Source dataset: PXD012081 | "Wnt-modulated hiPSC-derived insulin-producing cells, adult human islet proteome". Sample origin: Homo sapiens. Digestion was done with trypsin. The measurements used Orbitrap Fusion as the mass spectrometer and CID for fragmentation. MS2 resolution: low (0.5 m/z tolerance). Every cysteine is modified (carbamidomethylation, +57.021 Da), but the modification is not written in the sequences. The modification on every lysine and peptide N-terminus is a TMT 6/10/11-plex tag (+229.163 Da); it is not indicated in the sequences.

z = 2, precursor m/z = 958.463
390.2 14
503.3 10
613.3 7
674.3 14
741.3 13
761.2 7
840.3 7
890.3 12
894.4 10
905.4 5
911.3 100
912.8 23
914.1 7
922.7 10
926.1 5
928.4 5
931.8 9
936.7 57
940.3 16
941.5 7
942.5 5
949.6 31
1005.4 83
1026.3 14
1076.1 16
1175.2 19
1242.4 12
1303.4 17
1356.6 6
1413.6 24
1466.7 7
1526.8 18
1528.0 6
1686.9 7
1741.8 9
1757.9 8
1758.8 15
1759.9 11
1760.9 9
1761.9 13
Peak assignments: y4 = 613.3 | y5 = 741.3 | y6 = 840.3 | y7 = 911.3 | y8 = 1026.3 | y10 = 1242.4 | y11 = 1356.6 | y12 = 1413.6 | y13 = 1526.8 | b1 = 390.2 | b2 = 503.3 | b4 = 674.3 | b5 = 761.2 | b6 = 890.3 | b7 = 1005.4 | b8 = 1076.1 | b9 = 1175.2 | b10 = 1303.4 | b11 = 1466.7 | b13 = 1741.8 | y7-NH3 = 894.4 | precursor-H2O++ = 949.6
First choice: CLGNSEDAVQYFQR (99%)
Modifications: only the fixed ones | Formula: C79[13C]4H127N22[15N]O27S | Bonds covered: 12 of 13 | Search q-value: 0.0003 | From protein: Tetratricopeptide repeat protein 39C (TTC39C, Q8N584) | Protein positions: 497-510 | Measured neutral mass: 1914.911 Da | Residues the ladder does not order: F12-Q13